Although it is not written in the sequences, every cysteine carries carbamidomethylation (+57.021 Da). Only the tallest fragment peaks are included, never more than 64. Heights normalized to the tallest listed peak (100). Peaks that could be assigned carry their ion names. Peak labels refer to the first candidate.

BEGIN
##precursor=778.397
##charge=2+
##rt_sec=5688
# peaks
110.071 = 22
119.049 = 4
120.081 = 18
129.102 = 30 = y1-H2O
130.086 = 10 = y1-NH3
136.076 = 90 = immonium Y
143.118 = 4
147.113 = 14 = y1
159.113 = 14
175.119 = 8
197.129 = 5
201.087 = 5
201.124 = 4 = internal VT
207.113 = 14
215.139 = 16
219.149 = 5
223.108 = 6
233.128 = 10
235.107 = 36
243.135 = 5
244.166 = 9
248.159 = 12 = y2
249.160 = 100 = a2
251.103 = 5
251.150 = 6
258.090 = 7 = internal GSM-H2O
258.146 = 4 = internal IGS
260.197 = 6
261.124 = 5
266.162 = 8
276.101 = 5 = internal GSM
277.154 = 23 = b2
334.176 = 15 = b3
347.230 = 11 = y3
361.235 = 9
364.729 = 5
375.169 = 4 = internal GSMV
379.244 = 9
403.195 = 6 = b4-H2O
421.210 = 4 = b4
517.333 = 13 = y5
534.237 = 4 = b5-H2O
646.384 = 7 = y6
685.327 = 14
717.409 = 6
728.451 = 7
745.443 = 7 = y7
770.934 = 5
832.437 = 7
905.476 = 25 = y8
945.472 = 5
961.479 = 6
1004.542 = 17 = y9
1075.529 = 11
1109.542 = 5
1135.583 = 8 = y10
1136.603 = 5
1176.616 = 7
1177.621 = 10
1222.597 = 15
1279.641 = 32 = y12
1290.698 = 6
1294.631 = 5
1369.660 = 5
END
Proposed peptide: YIGSMVCVEGIVTK
Reliability: 99%
Calculated mass: 1554.7786 Da | Explained intensity: 56% | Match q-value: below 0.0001 | Protein match: DNA replication licensing factor MCM3 (NEMVEDRAFT_v1g215383, A7SPE9) | Position in protein: 117-130 | Organism: Nematostella vectensis | Measured neutral mass: 1554.779 Da | Order not shown by the fragments: Y1-I2, G10-I11

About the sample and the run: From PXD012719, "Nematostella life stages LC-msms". The analysed material came from Nematostella vectensis. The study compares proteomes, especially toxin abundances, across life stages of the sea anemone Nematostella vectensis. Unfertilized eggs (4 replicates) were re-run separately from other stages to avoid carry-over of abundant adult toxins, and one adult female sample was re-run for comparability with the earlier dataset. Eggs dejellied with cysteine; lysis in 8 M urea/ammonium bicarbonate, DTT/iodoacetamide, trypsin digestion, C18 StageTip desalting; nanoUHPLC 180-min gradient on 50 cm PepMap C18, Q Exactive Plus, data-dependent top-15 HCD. The protein sample was treated with trypsin for digestion. Method used for fragmentation: HCD.